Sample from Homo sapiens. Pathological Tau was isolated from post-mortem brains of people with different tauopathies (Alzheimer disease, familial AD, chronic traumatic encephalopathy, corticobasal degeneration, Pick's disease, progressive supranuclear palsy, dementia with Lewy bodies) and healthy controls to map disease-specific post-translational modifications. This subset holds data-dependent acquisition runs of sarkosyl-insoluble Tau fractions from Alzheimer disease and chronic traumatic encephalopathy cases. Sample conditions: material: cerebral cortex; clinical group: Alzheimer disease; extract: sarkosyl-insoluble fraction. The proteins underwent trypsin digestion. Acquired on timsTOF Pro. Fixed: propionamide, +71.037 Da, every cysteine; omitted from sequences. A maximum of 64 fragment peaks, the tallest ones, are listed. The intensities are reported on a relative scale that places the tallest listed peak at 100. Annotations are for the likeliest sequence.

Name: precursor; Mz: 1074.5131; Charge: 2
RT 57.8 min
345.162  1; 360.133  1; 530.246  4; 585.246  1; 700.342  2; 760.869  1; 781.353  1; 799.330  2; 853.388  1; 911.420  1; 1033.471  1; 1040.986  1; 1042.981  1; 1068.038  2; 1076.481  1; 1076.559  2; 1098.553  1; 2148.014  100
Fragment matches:
2148.014	p
530.246	b5
700.342	b7
Hits:
#1 AGCQVVAPSDMMDGRVEAIK - 60%